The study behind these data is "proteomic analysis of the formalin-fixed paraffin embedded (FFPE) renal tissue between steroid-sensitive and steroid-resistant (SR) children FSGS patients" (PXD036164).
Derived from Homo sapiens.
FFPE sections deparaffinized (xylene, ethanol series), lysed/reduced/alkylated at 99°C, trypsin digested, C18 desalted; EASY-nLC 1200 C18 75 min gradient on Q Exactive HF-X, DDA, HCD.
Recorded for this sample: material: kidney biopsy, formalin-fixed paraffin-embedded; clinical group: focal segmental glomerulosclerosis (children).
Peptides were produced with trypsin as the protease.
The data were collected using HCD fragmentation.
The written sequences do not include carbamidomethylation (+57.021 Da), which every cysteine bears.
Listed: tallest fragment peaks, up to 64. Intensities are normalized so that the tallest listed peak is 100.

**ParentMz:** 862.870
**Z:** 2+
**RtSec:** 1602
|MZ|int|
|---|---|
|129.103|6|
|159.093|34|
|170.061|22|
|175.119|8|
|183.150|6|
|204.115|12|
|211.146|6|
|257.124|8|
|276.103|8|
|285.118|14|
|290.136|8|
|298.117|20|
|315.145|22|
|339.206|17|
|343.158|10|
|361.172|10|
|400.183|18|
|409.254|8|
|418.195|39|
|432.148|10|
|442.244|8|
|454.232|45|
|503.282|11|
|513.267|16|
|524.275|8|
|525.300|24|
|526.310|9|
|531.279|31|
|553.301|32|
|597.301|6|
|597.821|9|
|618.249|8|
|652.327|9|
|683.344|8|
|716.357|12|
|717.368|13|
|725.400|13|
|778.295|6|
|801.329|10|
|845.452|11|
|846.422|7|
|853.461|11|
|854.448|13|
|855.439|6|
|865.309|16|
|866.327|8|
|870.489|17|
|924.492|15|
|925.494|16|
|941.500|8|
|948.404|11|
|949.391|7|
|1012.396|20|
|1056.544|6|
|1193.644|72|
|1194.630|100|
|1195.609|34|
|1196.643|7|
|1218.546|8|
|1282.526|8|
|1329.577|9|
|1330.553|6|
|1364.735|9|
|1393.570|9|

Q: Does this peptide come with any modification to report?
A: Modified: yes (oxidation on M12).

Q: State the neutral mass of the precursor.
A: It is 1723.725 Da, since (m/z − 1.00728) × 2 gives that value.

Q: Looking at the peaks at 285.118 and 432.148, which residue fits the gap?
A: The residue mass of methionine (M) with oxidation is 147.035, which matches the gap of 147.030.

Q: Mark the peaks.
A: 285.118 = y2+ +HE, 432.148 = y3+ +M(ox), 618.249 = y5+ +SV, 778.295 = y6+ +C, 865.309 = y7+ +S, 1012.396 = y8+ +F, 1282.526 = y11+ +GNV, 315.145 = b2+ +WQ, 1393.570 = y12-NH3+, 298.117 = b2-NH3+, 159.093 = W immonium

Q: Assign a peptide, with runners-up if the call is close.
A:
1) WQQGNVFSCSVM(ox)HE [99%]

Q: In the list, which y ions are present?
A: y2, y3, y5, y6, y7, y8 and y11.

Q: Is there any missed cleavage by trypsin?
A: There are none.

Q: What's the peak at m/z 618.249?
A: Peak at m/z 618.249, assigned y5+: the last 5 residues (SVMHE), charge 1+.